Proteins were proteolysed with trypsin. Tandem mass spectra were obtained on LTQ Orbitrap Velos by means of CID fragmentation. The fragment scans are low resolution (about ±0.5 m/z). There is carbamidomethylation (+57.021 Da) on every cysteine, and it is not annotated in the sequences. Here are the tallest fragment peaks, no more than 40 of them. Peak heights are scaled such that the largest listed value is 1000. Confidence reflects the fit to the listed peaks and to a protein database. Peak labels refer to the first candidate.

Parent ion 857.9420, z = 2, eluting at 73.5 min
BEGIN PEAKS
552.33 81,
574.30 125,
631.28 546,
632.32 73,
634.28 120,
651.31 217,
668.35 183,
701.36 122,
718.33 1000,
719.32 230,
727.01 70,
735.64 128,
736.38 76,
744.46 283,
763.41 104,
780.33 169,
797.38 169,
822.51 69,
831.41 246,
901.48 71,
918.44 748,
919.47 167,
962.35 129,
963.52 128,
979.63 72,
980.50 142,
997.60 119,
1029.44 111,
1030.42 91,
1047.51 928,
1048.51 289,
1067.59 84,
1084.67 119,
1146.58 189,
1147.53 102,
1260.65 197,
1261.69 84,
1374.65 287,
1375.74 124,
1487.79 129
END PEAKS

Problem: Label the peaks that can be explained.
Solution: 574.30 [y5], 631.28 [y6], 718.33 [y7], 831.41 [y8], 918.44 [y9], 1047.51 [y10], 1146.58 [y11], 1260.65 [y12], 1374.65 [y13], 1487.79 [y14], 744.46 [y14(2+)], 668.35 [b6], 797.38 [b7], 997.60 [b9], 1084.67 [b10], 701.36 [y7-NH3], 901.48 [y9-NH3], 1029.44 [y10-H2O], 552.33 [b5-NH3], 651.31 [b6-NH3], 780.33 [b7-NH3], 979.63 [b9-H2O], 980.50 [b9-NH3], 1067.59 [b10-NH3], 632.32 [y6+i], 719.32 [y7+i], 919.47 [y9+i], 1048.51 [y10+i], 1147.53 [y11+i], 1261.69 [y12+i], 1375.74 [y13+i]

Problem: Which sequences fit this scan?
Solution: NILNNVESLSGGNQQK
Est. probability: 99%
Could also be: none found

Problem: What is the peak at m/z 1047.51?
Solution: The signal at m/z 1047.51 corresponds to y10, namely the last 10 residues (ESLSGGNQQK), charge 1+.

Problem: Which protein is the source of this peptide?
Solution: ABC transporter ATP binding protein (mhp512, Q600E3, Mesomycoplasma hyopneumoniae), residues 404 to 419.